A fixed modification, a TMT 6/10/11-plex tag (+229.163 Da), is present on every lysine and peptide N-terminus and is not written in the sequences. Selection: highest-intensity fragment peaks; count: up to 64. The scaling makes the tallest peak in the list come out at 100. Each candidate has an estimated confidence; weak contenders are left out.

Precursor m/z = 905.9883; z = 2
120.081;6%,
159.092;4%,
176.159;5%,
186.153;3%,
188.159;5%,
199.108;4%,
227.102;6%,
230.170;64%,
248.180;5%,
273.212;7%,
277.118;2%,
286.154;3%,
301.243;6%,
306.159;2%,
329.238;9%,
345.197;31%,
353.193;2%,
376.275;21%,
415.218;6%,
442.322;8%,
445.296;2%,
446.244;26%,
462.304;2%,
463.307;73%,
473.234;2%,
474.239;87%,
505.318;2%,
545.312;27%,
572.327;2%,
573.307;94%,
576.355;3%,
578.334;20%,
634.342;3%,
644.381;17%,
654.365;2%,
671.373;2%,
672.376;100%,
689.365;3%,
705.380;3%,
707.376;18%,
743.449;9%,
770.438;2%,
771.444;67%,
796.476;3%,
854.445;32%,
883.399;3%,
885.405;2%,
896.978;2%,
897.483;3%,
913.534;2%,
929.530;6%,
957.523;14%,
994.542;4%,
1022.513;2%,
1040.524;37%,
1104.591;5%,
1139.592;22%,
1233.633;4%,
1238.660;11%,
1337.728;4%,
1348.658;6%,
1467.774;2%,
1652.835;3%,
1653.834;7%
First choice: DEVVVWFEDSK, confident
Mods: only the fixed ones; Molecular formula: C78[13C]8H129N15[15N]2O25; Calculated monoisotopic mass: 1809.9555 Da; Intensity explained: 87%; Backbone bonds with an ion: 10 of 10; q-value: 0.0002; Stretches of unproven order: none
Ion assignments:
376.28: y1 +K
463.31: y2 +S
578.33: y3 +D
707.38: y4 +E
854.45: y5 +F
1040.52: y6 +W
1139.59: y7 +V
1238.66: y8 +V
1337.73: y9 +V
345.20: b1 +D
474.24: b2 +E
573.31: b3 +V
672.38: b4 +V
771.44: b5 +V
957.52: b6 +W
1104.59: b7 +F
1233.63: b8 +E
1348.66: b9 +D
445.30: y2-H2O
689.37: y4-H2O
1022.51: y6-H2O
654.37: b4-H2O
446.24: a2
545.31: a3
644.38: a4
743.45: a5
929.53: a6
896.98: precursor-H2O++
277.12: int(FE)
286.15: int(VW)
120.08: immonium F
159.09: immonium W
230.17: tag ion
897.48: precursor-H2O++ isotope

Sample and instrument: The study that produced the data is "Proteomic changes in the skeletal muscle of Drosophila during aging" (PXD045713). This sample is of Drosophila melanogaster origin. The sample: run type: fraction series; strain: w1118; material: thorax (skeletal muscle), male; mixed conditions: age 1 week and 8 weeks; fraction: 10. The protease here was trypsin. Peptides were fragmented with HCD and the spectra were recorded on Orbitrap Fusion.